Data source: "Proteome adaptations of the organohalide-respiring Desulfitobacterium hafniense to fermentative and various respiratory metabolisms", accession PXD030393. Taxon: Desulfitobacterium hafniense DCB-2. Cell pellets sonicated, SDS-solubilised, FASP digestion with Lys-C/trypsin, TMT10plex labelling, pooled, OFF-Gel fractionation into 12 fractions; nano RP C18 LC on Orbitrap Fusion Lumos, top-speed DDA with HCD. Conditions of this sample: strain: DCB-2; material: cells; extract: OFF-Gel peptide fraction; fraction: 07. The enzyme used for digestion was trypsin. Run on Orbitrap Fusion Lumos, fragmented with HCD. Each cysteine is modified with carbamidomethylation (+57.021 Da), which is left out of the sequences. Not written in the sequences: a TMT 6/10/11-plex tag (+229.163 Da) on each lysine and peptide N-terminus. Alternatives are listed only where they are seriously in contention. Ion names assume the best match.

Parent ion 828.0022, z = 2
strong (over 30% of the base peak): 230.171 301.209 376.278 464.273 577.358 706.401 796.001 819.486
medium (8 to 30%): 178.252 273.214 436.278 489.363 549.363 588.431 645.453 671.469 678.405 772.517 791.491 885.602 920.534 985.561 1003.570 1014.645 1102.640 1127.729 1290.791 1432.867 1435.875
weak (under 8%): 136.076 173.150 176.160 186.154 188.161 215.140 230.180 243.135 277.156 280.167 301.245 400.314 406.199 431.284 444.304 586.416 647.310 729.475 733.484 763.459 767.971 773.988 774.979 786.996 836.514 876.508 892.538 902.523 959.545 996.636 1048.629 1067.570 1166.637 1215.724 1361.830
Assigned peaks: 136.076 immonium Y, 215.140 internal IT, 230.171 intact tag, 243.135 internal LE, 273.214 a(1)+, 277.156 internal YL, 301.209 b(1)+, 376.278 y(1)+, 406.199 internal YLE, 436.278 a(2)+, 464.273 b(2)+, 489.363 y(2)+, 549.363 a(3)+, 577.358 b(3)+, 588.431 y(3)+, 671.469 y(4)-CH4SO+, 678.405 a(4)+, 706.401 b(4)+, 772.517 y(5)-CH4SO+, 791.491 a(5)+, 796.001 p-CH4SO++, 819.486 b(5)+, 836.514 y(5)+, 885.602 y(6)-CH4SO+, 892.538 a(6)+, 902.523 b(6)-H2O+, 920.534 b(6)+, 1003.570 b(7)-CH4SO+, 1014.645 y(7)-CH4SO+, 1067.570 b(7)+, 1102.640 b(8)-CH4SO+, 1127.729 y(8)-CH4SO+, 1166.637 b(8)+, 1215.724 b(9)-CH4SO+, 1290.791 y(9)-CH4SO+
Ranked matches: {"AYLEITM(ox)VIK": "secure, 99%"}
Backbone bonds with an ion: 9 of 9; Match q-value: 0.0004; Source protein: DUF1330 domain-containing protein (Dhaf_0517, B8FUT8); Species: Desulfitobacterium hafniense; Neutral mass: 1653.990 Da; Order taken from the database: none